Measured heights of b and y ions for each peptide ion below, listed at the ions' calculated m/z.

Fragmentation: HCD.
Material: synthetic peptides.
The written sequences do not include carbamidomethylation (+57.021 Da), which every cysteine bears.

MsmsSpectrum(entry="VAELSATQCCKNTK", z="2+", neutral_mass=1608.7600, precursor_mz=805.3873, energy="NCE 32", peaks=[(147.113, 8, "y1"), (171.113, 62, "b2"), (248.160, 14, "y2"), (300.155, 100, "b3"), (362.203, 21, "y3"), (413.239, 15, "b4"), (490.298, 12, "y4"), (500.271, 5, "b5"), (520.237, 8, "y8^2+"), (555.755, 9, "y9^2+"), (571.309, 4, "b6"), (599.271, 31, "y10^2+"), (650.329, 18, "y5"), (655.813, 43, "y11^2+"), (672.356, 2, "b7"), (720.334, 42, "y12^2+"), (732.334, 2, "b13^2+"), (755.853, 34, "y13^2+"), (810.360, 36, "y6"), (938.418, 27, "y7"), (1039.466, 71, "y8"), (1110.503, 51, "y9"), (1197.535, 93, "y10"), (1310.619, 20, "y11"), (1362.614, 1, "b12"), (1439.662, 5, "y12")])

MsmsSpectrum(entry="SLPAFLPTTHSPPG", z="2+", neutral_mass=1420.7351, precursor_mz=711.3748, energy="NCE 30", peaks=[(173.092, 13, "y2"), (201.123, 10, "b2"), (270.145, 82, "y3"), (298.176, 6, "b3"), (357.177, 8, "y4"), (369.213, 6, "b4"), (397.196, 4, "y8^2+"), (453.738, 1, "y9^2+"), (494.236, 9, "y5"), (516.282, 9, "b5"), (595.283, 4, "y6"), (611.317, 60, "y12^2+"), (629.366, 3, "b6"), (696.331, 3, "y7"), (793.384, 100, "y8"), (906.468, 27, "y9"), (1053.536, 26, "y10"), (1124.573, 11, "y11"), (1152.605, 2, "b11"), (1221.626, 14, "y12")])

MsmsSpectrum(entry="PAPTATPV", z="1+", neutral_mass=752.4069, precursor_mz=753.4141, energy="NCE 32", peaks=[(169.097, 23, "b2"), (215.139, 46, "y2"), (266.150, 8, "b3"), (316.187, 17, "y3"), (367.198, 24, "b4"), (438.235, 45, "b5"), (539.282, 100, "b6"), (585.324, 59, "y6"), (636.335, 5, "b7"), (656.361, 7, "y7")])

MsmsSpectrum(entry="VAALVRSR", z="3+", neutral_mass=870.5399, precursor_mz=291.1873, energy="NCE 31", peaks=[(171.113, 4, "b2"), (175.119, 25, "y1"), (259.164, 4, "y4^2+"), (262.151, 7, "y2"), (315.706, 7, "y5^2+"), (351.224, 42, "y6^2+"), (386.743, 100, "y7^2+"), (418.252, 3, "y3"), (517.320, 3, "y4"), (630.405, 3, "y5"), (701.442, 2, "y6")])

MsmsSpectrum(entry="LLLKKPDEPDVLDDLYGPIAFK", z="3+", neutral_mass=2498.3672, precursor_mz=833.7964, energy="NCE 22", peaks=[(147.113, 11, "y1"), (227.175, 33, "b2"), (294.181, 15, "y2"), (365.218, 14, "y3"), (575.329, 43, "b10^2+"), (624.864, 40, "b11^2+"), (632.377, 78, "y6"), (681.406, 67, "b12^2+"), (738.919, 50, "b13^2+"), (781.909, 29, "y14^2+"), (795.440, 78, "y7"), (796.432, 100, "b14^2+"), (808.529, 12, "b7"), (852.975, 88, "b15^2+"), (908.524, 30, "y8"), (934.506, 59, "b16^2+"), (937.572, 20, "b8"), (952.470, 7, "y17^2+"), (963.017, 27, "b17^2+"), (1016.517, 10, "y18^2+"), (1023.551, 38, "y9"), (1068.085, 8, "b19^2+"), (1080.565, 11, "y19^2+"), (1103.604, 18, "b20^2+"), (1137.107, 29, "y20^2+"), (1138.578, 87, "y10"), (1177.138, 9, "b21^2+"), (1248.720, 9, "b11"), (1251.662, 48, "y11"), (1350.730, 11, "y12")])

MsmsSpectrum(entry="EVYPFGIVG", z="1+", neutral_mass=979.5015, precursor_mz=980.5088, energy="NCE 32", peaks=[(175.108, 12, "y2"), (229.118, 42, "b2"), (345.213, 6, "y4"), (392.182, 16, "b3"), (489.234, 6, "b4"), (589.334, 100, "y6"), (693.324, 35, "b6"), (752.398, 35, "y7"), (806.408, 31, "b7")])

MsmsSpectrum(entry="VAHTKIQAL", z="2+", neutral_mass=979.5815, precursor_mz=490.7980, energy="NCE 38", peaks=[(132.102, 100, "y1"), (171.113, 29, "b2"), (203.139, 58, "y2"), (308.172, 74, "b3"), (325.703, 4, "b6^2+"), (331.198, 24, "y3"), (405.745, 48, "y7^2+"), (409.219, 40, "b4"), (441.264, 18, "y8^2+"), (444.282, 19, "y4"), (537.314, 23, "b5"), (572.377, 17, "y5"), (650.398, 14, "b6"), (673.424, 39, "y6"), (778.457, 8, "b7"), (810.483, 16, "y7")])

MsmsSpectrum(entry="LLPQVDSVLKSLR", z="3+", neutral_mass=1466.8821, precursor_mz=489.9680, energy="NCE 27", peaks=[(227.175, 12, "b2"), (375.235, 3, "y3"), (401.761, 3, "y7^2+"), (503.330, 3, "y4"), (508.809, 10, "y9^2+"), (572.838, 9, "y10^2+"), (616.414, 3, "y5"), (621.364, 100, "y11^2+"), (917.541, 3, "y8"), (1016.610, 5, "y9")])

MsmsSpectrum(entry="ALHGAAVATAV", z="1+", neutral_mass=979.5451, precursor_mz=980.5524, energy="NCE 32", peaks=[(189.123, 1, "y2"), (322.187, 43, "b3"), (379.209, 35, "b4"), (450.246, 66, "b5"), (521.283, 100, "b6"), (602.351, 6, "y7"), (620.352, 53, "b7"), (691.389, 25, "b8"), (792.436, 9, "b9"), (796.431, 8, "y9"), (863.473, 4, "b10")])

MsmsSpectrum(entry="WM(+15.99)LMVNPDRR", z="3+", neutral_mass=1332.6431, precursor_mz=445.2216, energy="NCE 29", peaks=[(166.114, 20, "y2^2+"), (175.119, 16, "y1"), (272.154, 5, "y4^2+"), (329.175, 6, "y5^2+"), (331.220, 34, "y2"), (334.122, 9, "b2"), (378.709, 14, "y6^2+"), (444.229, 31, "y7^2+"), (500.771, 100, "y8^2+"), (543.300, 14, "y4"), (574.289, 50, "y9^2+"), (657.343, 5, "y5"), (756.411, 4, "y6")])

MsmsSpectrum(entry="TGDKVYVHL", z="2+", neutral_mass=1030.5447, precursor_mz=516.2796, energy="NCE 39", peaks=[(132.102, 48, "y1"), (159.076, 89, "b2"), (269.161, 100, "y2"), (368.229, 14, "y3"), (379.732, 9, "y6^2+"), (382.203, 14, "b7^2+"), (402.198, 15, "b4"), (437.245, 20, "y7^2+"), (450.732, 21, "b8^2+"), (465.756, 26, "y8^2+"), (501.267, 30, "b5"), (531.293, 33, "y4"), (630.361, 19, "y5"), (664.330, 30, "b6"), (763.398, 41, "b7")])